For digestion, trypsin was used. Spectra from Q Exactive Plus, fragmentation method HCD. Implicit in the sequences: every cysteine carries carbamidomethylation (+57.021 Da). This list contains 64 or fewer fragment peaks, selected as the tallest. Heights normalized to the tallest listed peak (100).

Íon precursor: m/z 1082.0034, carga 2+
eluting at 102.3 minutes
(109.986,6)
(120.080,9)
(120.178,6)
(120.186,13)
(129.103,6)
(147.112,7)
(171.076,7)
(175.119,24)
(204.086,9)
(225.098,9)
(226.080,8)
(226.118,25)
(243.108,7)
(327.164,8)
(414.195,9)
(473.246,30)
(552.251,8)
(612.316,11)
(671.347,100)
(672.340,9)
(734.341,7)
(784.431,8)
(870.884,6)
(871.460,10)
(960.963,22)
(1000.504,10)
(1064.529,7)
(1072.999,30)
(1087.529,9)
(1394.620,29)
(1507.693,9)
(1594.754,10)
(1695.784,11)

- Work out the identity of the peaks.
  120.080 is imm. F; 175.119 is y1; 225.098 is b2-18; 226.080 is b2-17; 226.118 is int. PQ; 243.108 is b2; 327.164 is int. PQT; 414.195 is int. PQTS; 473.246 is y4; 671.347 is y6; 784.431 is y7; 871.460 is y8; 960.963 is y17^2+; 1000.504 is y9; 1072.999 is parent-18^2+; 1087.529 is y10; 1394.620 is y12; 1594.754 is y14; 1695.784 is y15

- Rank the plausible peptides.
  QNPQTSLCFSESIPTPSNR
Estimated confidence: firm, 99%

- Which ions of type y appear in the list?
  y1, y4, y6, y7, y8, y9, y10, y12, y14, y15 and y17.